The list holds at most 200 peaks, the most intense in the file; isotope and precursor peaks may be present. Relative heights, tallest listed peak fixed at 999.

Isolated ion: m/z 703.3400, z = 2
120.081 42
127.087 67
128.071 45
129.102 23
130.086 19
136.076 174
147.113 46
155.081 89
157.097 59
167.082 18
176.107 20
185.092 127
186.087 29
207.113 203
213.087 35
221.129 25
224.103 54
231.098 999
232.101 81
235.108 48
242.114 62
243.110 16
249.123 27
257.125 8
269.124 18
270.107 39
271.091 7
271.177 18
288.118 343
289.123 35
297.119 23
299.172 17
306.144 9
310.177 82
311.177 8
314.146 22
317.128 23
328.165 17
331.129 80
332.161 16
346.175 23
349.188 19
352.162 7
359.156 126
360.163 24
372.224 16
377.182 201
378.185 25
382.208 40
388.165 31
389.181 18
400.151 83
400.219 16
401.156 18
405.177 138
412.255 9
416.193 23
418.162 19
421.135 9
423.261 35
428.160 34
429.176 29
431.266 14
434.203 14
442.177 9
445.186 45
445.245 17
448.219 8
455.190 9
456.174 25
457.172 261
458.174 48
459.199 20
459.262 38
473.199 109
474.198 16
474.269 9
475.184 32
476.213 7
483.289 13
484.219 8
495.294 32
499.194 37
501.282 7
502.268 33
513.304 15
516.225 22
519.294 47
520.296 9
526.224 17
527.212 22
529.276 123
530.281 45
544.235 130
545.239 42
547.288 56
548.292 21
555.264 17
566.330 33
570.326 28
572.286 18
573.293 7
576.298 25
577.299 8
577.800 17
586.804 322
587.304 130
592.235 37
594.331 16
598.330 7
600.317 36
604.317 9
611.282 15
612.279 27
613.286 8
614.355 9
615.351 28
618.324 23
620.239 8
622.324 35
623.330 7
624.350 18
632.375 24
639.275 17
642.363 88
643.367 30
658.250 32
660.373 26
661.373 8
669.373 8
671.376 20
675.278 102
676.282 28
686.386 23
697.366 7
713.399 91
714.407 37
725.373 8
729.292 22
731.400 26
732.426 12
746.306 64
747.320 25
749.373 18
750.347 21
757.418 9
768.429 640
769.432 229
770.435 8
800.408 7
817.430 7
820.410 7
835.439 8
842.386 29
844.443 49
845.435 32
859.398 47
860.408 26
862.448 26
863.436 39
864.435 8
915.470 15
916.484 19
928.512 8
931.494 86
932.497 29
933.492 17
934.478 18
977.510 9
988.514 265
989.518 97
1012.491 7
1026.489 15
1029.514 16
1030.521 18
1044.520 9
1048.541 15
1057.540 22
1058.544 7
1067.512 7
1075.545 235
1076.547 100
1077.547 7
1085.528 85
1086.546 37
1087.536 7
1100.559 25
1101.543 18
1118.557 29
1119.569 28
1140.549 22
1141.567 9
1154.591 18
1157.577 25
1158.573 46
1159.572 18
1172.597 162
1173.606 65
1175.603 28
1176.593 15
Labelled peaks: 231.10 [y2]; 288.12 [y3]; 377.18 [b4]; 544.24 [y6]; 359.16 [y4]; 529.28 [b6-18]; 473.20 [y5]; 675.28 [y7]; 713.40 [b8-18]; 155.08 [internal GP]; 642.36 [b7-18]; 232.10 [y2 iso1]; 127.09 [internal GP-28]; 746.31 [y8]; 547.29 [b6]; 844.44 [b9-18]; 859.40 [y9]; 519.29 [a6]; 1158.57 [b13-17]; 530.28 [b6-18 iso1]; 120.08 [immonium F]; 545.24 [y6 iso1]; 270.11 [y3-18]; 714.41 [b8-18 iso1]; 213.09 [y2-18]; 289.12 [y3 iso1]; 658.25 [y7-17]; 388.17 [internal AMAN]; 643.37 [b7-18 iso1]; 1118.56 [b12]; 186.09 [internal AN]; 676.28 [y7 iso1]; 1119.57 [b12 iso1]; 249.12 [b2]; 860.41 [y9 iso1]; 862.45 [b9]; 660.37 [b7]; 456.17 [y5-17]; 221.13 [a2]; 378.19 [b4 iso1]; 632.38 [a7]; 360.16 [y4 iso1]; 317.13 [internal MAN]; 416.19 [b5-18]; 314.15 [internal ANAG]; 527.21 [y6-17]; 729.29 [y8-17]; 548.29 [b6 iso1]; 349.19 [a4]; 1159.57 [b13-17 iso1]; 1101.54 [b12-17]; 1030.52 [y11 iso1]; 526.22 [y6-18]; 299.17 [internal GAGI]; 1029.51 [y11]; 243.11 [internal NAG]; 474.20 [y5 iso1]; 915.47 [b10-18]; 434.20 [b5]; 306.14 [b3]; 455.19 [y5-18]; 520.30 [a6 iso1]; 257.13 [internal ANA]; 661.37 [b7 iso1]
Putative IDs:
1. FTGAGILAMANAGPD (confidence 0.99)
PTMs: none; Molecular formula: C61H96N16O20S; Calculated monoisotopic mass: 1404.6708 Da; Error: -3.8 ppm; Source protein: Peptidyl-prolyl cis-trans isomerase-like 1 (PPIL1, Q9Y3C6); Residues: 92-106; Observed mass: 1404.665 Da

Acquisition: The biological material was derived from Homo sapiens. Fragmentation was carried out by HCD.